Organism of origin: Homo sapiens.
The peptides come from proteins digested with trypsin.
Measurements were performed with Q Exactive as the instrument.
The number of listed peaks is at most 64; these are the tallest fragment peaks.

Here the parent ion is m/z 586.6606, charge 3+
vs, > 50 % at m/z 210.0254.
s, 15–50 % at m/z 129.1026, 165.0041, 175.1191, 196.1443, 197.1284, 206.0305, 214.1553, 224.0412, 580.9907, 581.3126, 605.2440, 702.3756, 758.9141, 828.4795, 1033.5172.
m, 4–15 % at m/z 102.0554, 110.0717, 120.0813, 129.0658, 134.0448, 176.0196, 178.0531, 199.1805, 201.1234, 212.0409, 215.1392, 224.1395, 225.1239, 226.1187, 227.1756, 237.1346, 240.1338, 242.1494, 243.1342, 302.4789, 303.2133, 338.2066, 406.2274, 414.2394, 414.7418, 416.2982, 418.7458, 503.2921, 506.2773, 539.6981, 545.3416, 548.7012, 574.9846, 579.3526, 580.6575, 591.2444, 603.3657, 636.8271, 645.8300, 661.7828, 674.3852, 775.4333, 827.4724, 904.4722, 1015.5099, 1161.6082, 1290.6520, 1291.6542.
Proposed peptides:
  QIILEKEETEELKR	99%
Monoisotopic mass: 1756.9571 Da | Precursor mass error: +1.6 ppm | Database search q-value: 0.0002 | Protein: X-ray repair cross-complementing protein 6 (XRCC6, P12956) | Location: 326-339 | Species: Homo sapiens | Residues the ladder does not order: Q1-I2
Fragment ions: 580.9907 [p-NH3^3], 214.1553 [a2], 758.9141 [y12^2], 1033.5172 [y8], 175.1191 [y1], 702.3756 [y11^2], 581.3126 [y9^2], 580.6575 [p-H2O^3], 775.4333 [y6], 674.3852 [y5], 904.4722 [y7], 224.1395 [b2-H2O], 636.8271 [y10-H2O^2], 545.3416 [y4], 645.8300 [y10^2], 102.0554 [imm. E], 416.2982 [y3], 242.1494 [b2], 225.1239 [b2-NH3], 303.2133 [y2], 338.2066 [b3-NH3], 1161.6082 [y9], 418.7458 [b7-H2O^2], 1015.5099 [y8-H2O], 579.3526 [b5-H2O], 1290.6520 [y10], 506.2773 [y12^3]